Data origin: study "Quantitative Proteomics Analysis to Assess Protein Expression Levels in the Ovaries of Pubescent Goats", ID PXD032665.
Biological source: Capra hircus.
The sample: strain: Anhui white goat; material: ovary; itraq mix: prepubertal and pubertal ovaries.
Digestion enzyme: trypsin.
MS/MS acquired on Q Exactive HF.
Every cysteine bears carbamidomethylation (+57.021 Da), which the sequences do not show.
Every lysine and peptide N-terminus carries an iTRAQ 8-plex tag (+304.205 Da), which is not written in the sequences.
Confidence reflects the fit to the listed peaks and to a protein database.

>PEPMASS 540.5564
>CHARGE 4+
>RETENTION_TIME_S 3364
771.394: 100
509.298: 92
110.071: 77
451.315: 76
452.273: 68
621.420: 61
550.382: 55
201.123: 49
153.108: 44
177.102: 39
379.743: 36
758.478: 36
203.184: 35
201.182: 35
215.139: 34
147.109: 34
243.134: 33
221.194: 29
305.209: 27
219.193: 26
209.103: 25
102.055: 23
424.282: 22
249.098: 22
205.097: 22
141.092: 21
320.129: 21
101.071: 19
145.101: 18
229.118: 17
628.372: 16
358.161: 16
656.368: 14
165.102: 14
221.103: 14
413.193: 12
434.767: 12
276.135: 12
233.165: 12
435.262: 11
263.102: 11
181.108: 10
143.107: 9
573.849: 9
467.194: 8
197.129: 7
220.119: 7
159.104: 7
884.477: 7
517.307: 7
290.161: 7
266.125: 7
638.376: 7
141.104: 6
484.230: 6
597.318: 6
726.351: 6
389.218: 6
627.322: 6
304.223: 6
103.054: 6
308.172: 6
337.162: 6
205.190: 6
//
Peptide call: FGFDIELFQHAVK 0.99
Calculated mass: 2158.2036 Da
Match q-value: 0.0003
Measured neutral mass: 2158.196 Da
Residues the ladder does not order: F8-Q9
Explained peaks:
101.07 Q immonium
102.06 E immonium
110.07 H immonium
177.10 internal-GF-CO
181.11 internal-HA-CO
201.12 internal-DI-CO
205.10 internal-GF
209.10 internal-HA
215.14 internal-IE-CO
229.12 internal-DI
243.13 internal-IE
263.10 internal-FD
266.13 internal-QH
276.14 internal-FQ
305.21 tag ion
308.17 internal-HAV
337.16 internal-QHA
358.16 internal-DIE
379.74 y4²⁺
389.22 internal-LFQ
413.19 internal-FQH
424.28 a1
435.26 y5-NH3²⁺
451.32 y1
452.27 b1
484.23 internal-FQHA
509.30 b2
517.31 y6²⁺
550.38 y2
573.85 y7²⁺
621.42 y3
628.37 a3
638.38 y8²⁺
656.37 b3
758.48 y4
771.39 b4
884.48 b5